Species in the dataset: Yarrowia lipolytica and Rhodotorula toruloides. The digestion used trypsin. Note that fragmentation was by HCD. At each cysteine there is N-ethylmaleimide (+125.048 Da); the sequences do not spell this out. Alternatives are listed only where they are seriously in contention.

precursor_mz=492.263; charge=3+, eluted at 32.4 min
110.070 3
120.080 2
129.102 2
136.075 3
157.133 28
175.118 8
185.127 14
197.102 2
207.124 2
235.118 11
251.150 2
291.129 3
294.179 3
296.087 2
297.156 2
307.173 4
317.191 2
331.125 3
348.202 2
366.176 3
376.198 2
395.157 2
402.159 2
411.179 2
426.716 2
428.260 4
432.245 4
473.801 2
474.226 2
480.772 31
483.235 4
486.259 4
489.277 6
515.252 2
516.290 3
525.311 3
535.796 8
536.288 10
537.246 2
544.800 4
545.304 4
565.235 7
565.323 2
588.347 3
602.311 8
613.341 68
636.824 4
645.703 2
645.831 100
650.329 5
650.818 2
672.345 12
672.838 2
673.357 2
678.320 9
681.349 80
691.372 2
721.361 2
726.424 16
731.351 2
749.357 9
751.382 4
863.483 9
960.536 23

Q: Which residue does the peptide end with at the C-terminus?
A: It is arginine (R).

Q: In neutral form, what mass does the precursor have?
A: 1473.767 Da, the result of (m/z minus 1.00728) times 3.

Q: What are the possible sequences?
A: LASDQPHLPAQAAR [secure, 99%]

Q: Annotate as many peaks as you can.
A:
mz,ion
645.831,y12(2+)
681.349,y13(2+)
613.341,y6
480.772,y9(2+)
157.133,a2
960.536,y9
726.424,y7
185.127,b2
672.345,y13-H2O(2+)
235.118,internal PH
536.288,y10-NH3(2+)
863.483,y8
749.357,b7
602.311,y11(2+)
175.118,y1
545.304,y10(2+)+i
544.800,y10(2+)
636.824,y12-H2O(2+)
307.173,y6(2+)
432.245,y8(2+)
486.259,precursor-H2O(3+)
110.070,imm(H)
366.176,b7-H2O(2+)
516.290,y5
331.125,internal SDQ
672.838,y13-NH3(2+)
348.202,internal PHL
721.361,a7
251.150,internal HL
317.191,y3
731.351,b7-H2O
207.124,internal PH-CO
297.156,internal PAQ
402.159,internal ASDQ

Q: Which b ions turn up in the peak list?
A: b2 and b7.

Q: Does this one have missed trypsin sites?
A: None present.